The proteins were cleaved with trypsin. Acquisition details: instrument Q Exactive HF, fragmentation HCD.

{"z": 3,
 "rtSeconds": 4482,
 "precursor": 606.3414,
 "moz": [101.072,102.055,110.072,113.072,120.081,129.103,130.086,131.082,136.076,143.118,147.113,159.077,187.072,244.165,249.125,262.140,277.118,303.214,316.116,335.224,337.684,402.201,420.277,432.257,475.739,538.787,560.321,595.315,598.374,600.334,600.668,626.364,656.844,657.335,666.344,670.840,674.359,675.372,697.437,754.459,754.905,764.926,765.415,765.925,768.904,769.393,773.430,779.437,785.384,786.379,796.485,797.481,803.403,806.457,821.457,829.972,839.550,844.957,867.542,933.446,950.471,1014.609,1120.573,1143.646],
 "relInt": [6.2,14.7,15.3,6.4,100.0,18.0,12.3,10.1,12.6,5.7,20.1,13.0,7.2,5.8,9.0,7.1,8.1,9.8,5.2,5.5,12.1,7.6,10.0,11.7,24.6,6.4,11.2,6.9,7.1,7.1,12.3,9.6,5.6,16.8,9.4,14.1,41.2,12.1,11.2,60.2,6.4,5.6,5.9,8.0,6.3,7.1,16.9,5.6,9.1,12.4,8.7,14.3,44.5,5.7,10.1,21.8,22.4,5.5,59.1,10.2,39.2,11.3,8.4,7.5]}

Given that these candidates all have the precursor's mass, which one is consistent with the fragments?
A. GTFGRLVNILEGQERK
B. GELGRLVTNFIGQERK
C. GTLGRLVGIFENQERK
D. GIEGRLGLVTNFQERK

C, which is GTLGRLVGIFENQERK. How many b and y ions match? 6 for A, 6 for B, 20 for C and 5 for D.

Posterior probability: 99%
Fragment assignments: 147.113 y1, 303.214 y2, 432.257 y3, 560.321 y4, 674.359 y5, 337.684 y5++, 803.403 y6, 402.201 y6++, 950.471 y7, 475.739 y7++, 1120.573 y9, 773.430 y13++, 829.972 y14++, 159.077 b2, 598.374 b6, 697.437 b7, 754.459 b8, 867.542 b9, 1014.609 b10, 1143.646 b11, 129.103 y1-H2O, 130.086 y1-NH3, 657.335 y5-NH3, 786.379 y6-NH3, 933.446 y7-NH3, 821.457 y14-NH3++, 131.082 a2, 244.165 a3, 839.550 a9, 600.334 precursor-H2O+++, 600.668 precursor-NH3+++, 249.125 int. FE-CO, 277.118 int. FE, 101.072 imm(Q), 102.055 imm(E), 120.081 imm(F)